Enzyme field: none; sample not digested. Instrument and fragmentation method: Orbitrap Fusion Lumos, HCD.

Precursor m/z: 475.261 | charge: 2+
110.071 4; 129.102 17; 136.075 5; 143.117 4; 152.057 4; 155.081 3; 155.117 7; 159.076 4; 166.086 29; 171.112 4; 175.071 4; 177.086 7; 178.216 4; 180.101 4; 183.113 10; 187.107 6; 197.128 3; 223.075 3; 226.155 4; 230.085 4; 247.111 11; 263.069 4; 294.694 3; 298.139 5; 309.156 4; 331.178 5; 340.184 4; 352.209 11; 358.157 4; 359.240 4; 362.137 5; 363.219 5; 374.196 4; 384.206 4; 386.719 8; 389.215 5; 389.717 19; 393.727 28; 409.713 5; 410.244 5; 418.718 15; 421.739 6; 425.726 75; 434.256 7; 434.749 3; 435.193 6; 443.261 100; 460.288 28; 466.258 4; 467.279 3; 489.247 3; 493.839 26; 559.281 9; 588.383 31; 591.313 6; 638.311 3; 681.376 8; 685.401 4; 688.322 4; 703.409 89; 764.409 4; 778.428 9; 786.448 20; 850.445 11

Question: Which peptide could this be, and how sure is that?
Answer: VM[Oxidation]DKTRAL [0.99]

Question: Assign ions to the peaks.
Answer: 359.24 [y3]; 460.29 [y4]; 588.38 [y5]; 294.69 [y5^2+]; 703.41 [y6]; 352.21 [y6^2+]; 850.45 [y7]; 425.73 [y7^2+]; 247.11 [b2]; 362.14 [b3]; 374.20 [b6^2+]; 409.71 [b7^2+]; 443.26 [y4-NH3]; 685.40 [y6-H2O]; 786.45 [y7-CH4SO]; 393.73 [y7-CH4SO^2+]; 183.11 [b2-CH4SO]; 298.14 [b3-CH4SO]; 466.26 [precursor-H2O^2+]; 263.07 [int M[Oxidation]D]

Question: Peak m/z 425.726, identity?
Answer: For m/z 425.726, the assignment is y7^2+: the last 7 residues (MDKTRAL), charge 2+.